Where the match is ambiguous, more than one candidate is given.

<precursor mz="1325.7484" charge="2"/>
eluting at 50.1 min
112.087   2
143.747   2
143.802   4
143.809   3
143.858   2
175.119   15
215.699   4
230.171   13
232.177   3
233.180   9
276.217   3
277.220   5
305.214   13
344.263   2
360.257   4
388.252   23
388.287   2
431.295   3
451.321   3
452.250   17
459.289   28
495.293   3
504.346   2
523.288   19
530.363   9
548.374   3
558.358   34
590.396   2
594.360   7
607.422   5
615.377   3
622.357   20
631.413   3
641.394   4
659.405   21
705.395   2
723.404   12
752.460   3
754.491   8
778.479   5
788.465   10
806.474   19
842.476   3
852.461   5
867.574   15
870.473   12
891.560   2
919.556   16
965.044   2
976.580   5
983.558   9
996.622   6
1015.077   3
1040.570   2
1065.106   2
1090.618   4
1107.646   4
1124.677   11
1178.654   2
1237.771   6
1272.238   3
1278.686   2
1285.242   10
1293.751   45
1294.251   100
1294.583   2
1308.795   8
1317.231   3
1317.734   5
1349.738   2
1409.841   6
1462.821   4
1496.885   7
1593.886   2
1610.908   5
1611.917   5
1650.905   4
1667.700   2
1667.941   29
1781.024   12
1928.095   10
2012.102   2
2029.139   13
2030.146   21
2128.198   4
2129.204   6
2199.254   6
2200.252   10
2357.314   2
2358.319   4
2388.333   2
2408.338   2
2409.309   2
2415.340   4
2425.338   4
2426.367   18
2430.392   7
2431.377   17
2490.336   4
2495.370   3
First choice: (tmtpro)-M(ox)AVTFIGNSTAIQELFK(tmtpro)R
Estimated probability: 99%
Runners-up: none in contention
Modifications: a TMTpro tag on the N-terminus, oxidation on M1 and a TMTpro tag on K17 | Elemental formula: C107[13C]14H198N26[15N]4O33S | Theoretical neutral mass: 2649.4809 Da | Error: +0.5 ppm | Matched intensity: 74% | Bond coverage: 17 of 17 | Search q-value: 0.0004 | From protein: Tubulin beta chain (TUBB, P07437) | Location: 363-380 | Protein's organism: Homo sapiens | Neutral mass: 2649.482 Da | Residues the ladder does not order: none
Identified fragments:
ion	m/z
Imm-R-NH3	112.087
y1	175.119
cleaved tag	305.214
b1	452.250
b2-CH4SO	459.289
a2	495.293
b2	523.288
b3-CH4SO	558.358
y2-NH3	590.396
a3	594.360
y2	607.422
b3	622.357
b4-CH4SO	659.405
b4-H2O	705.395
b4	723.404
y3	754.491
b5-CH4SO	806.474
a5	842.476
b5-H2O	852.461
y4	867.574
b5	870.473
b6-CH4SO	919.556
b7-CH4SO	976.580
b6	983.558
y5	996.622
y15 2+	1015.077
b7	1040.570
b8-CH4SO	1090.618
y6-NH3	1107.646
y6	1124.677
y7	1237.771
prec-CH4SO 2+	1293.751
prec-CH4SO 2+ 13C	1294.251
y8	1308.795
prec-NH3 2+	1317.231
prec-NH3 2+ 13C	1317.734
b11-CH4SO	1349.738
y9	1409.841
b12-CH4SO	1462.821
y10	1496.885
y11-NH3	1593.886
y11	1610.908
y11 13C	1611.917
y12-NH3	1650.905
y12	1667.941
y13	1781.024
y14	1928.095
y15-NH3	2012.102
y15	2029.139
y15 13C	2030.146
y16	2128.198
y16 13C	2129.204
y17	2199.254
y17 13C	2200.252

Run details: The sample was obtained from Homo sapiens. Recorded for this sample: material: cells; health: childhood B cell precursor acute lymphoblastic leukemia; extract: soluble protein after heat treatment; fraction: 56. Digestion of the proteins employed trypsin. Fragmentation: HCD; instrument: Q Exactive HF.